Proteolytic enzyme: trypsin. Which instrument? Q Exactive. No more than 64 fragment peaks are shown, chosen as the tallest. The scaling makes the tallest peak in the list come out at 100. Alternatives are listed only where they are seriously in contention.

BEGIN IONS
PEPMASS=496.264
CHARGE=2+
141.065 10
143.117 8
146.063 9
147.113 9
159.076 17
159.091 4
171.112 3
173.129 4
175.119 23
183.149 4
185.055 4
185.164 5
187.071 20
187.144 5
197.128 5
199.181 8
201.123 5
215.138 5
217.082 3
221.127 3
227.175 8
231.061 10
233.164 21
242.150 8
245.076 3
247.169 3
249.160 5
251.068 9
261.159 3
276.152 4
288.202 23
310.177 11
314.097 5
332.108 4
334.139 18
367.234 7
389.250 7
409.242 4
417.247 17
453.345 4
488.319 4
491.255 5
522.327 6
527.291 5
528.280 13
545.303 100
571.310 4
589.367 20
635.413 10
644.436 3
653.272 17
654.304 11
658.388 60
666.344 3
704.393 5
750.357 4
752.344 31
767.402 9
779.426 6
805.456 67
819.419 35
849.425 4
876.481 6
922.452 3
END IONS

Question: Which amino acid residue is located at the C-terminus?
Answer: It is arginine (R).

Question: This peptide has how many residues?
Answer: A total of 8 residues.

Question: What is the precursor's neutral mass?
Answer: It is 990.513 Da, since (m/z − 1.00728) × 2 gives that value.

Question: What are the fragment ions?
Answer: {"159.076": "a(2)", "175.119": "y(1)", "187.071": "b(2)", "233.164": "internal FI-CO", "242.150": "internal IQ", "261.159": "internal FI", "288.202": "y(2)", "334.139": "b(3)", "417.247": "y(3)", "527.291": "y(4)-H2O", "528.280": "y(4)-NH3", "545.303": "y(4)", "658.388": "y(5)", "805.456": "y(6)"}

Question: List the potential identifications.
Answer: GEFIQEIR
ID confidence: 99%